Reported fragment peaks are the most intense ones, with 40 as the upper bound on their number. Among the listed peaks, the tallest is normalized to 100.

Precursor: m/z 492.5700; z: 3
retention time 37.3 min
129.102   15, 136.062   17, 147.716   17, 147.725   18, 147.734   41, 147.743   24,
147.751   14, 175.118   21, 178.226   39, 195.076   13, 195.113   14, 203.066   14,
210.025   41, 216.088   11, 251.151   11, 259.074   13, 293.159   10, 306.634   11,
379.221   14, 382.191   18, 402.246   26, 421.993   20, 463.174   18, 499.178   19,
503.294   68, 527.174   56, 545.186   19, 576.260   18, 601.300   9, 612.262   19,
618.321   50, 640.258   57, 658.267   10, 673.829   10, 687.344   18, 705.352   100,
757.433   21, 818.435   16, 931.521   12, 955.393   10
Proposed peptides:
#1 EM(+15.99)MHLLSDTNIR	highly likely
#2 EMM(+15.99)HLLSDTNIR	less likely
The doubt is over which residue is modified.
Mods: oxidation on M2 | Formula: C60H102N18O21S2 | Monoisotopic mass: 1474.6908 Da | Error: -1.8 ppm | Backbone bonds with an ion: 8 of 11
Annotation for the first candidate:
175.118,y1
203.066,int(SD)
251.151,int(HL)
259.074,b2-H2O
382.191,int(MHL)
402.246,y3
503.294,y4
527.174,b4-H2O
545.186,b4
601.300,y5-NH3
618.321,y5
640.258,b5-H2O
658.267,b5
673.829,y11(2+)
687.344,y6-H2O
705.352,y6
818.435,y7
931.521,y8
955.393,b8-H2O

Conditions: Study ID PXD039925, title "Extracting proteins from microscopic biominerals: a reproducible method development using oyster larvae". The sample derives from Magallana hongkongensis. Larval shell proteins resuspended in 8 M urea, reduced with TCEP, alkylated with iodoacetamide, quenched with DTT, trypsin digested, C18 desalted; nanoLC (Ultimate 3000) with Orbitrap Fusion Lumos MS/MS. Experimental condition: material: larval shell; time: larva. Proteins were cut into peptides with trypsin. These are HCD spectra acquired on Orbitrap Fusion Lumos.